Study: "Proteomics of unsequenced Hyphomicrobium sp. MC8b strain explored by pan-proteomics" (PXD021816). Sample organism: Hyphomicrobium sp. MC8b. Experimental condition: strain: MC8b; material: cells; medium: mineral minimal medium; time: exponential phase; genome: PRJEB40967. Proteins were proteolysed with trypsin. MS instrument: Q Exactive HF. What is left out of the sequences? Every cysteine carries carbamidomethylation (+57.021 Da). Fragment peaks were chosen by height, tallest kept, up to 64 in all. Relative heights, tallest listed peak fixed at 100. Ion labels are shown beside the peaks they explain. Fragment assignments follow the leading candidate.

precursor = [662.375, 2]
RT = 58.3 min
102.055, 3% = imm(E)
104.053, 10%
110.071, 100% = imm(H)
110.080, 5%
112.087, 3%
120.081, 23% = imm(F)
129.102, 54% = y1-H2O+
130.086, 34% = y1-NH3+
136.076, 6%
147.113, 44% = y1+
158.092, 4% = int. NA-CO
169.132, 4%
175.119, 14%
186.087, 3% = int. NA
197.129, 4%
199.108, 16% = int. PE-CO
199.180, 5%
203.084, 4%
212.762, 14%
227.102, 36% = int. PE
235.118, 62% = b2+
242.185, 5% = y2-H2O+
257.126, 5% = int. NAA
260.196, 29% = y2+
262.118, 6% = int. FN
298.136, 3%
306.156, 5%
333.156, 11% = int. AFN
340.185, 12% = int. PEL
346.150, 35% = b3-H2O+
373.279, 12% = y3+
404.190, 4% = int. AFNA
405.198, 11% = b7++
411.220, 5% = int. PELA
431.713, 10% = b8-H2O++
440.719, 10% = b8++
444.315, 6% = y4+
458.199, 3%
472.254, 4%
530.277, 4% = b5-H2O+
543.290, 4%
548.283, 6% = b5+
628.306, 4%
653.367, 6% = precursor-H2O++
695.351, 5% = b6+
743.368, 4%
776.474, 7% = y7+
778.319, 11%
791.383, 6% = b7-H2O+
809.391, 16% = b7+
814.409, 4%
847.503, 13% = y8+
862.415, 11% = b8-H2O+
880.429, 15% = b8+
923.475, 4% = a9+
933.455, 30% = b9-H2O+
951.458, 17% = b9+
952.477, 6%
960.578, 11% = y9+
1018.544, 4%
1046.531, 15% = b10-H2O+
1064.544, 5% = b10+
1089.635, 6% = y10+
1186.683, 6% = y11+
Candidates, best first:
- HPELAFNAALLK, confident, 99%
Chemical formula: C62H98N16O16
Intensity explained: 86%
Backbone bonds with an ion: 11 of 11
Precursor neutral mass: 1322.735 Da
Order not shown by the fragments: none